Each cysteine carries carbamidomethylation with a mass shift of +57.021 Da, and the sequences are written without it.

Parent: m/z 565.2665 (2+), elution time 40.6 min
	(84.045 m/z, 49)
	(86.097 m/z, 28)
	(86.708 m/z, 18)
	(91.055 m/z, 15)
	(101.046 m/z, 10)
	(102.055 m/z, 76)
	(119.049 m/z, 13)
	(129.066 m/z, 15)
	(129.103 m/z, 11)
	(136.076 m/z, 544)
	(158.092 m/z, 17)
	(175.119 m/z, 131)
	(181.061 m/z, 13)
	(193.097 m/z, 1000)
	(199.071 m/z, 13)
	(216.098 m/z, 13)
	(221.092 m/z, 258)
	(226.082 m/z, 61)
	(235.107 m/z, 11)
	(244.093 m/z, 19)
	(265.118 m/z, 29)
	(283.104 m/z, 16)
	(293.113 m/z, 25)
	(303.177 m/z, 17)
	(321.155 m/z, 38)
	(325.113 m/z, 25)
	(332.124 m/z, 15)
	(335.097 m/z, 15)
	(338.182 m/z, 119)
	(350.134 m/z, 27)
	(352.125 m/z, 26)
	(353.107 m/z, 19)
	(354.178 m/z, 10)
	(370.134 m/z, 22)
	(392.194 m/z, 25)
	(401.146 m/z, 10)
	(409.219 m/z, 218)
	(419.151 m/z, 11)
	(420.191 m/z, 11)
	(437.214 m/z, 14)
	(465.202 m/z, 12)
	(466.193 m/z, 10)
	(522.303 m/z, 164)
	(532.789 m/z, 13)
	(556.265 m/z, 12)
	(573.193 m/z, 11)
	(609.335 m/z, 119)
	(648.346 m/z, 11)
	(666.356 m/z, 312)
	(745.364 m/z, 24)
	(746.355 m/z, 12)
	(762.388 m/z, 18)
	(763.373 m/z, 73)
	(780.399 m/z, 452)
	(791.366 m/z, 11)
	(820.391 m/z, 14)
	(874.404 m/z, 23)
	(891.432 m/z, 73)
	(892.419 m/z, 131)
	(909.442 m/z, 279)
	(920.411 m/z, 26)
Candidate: GYENGSLAYR
Assignment confidence: 0.99
Modified residues: none | Intensity explained: 90% | Backbone bonds with an ion: 8 of 9 | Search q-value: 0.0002 | Protein: Putative outer membrane protein (PBR_2909, D8DT46) | Location: 39-48 | Taxon: Segatella baroniae | Order not shown by the fragments: G1-Y2
Fragment annotation: 84.045 (Imm-E-H2O), 86.097 (Imm-L/I), 102.055 (Imm-E), 136.076 (Imm-Y), 158.092 (y1-NH3), 175.119 (y1), 193.097 (a2), 216.098 (int EN-CO), 221.092 (b2), 226.082 (int EN-H2O), 235.107 (int AY), 244.093 (int EN), 265.118 (int YE-CO), 293.113 (int YE), 321.155 (y2-NH3), 332.124 (b3-H2O), 338.182 (y2), 350.134 (b3), 392.194 (y3-NH3), 409.219 (y3), 522.303 (y4), 556.265 (parent-H2O++), 609.335 (y5), 648.346 (y6-H2O), 666.356 (y6), 762.388 (y7-H2O), 763.373 (y7-NH3), 780.399 (y7), 891.432 (y8-H2O), 892.419 (y8-NH3), 909.442 (y8)

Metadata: The sample was sourced from Segatella baroniae B14. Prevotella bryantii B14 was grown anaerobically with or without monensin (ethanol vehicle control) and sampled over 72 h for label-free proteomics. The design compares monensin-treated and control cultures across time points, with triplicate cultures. Protein extraction, SDS-PAGE, in-gel tryptic digest, STAGE tips; nano-LC (C18, 110 min gradient) on Q Exactive HF-X, label-free quantification with MaxQuant. Sample details: strain: B14; material: cells; medium: M2-B. The sample was digested using trypsin. Note that fragmentation was by HCD.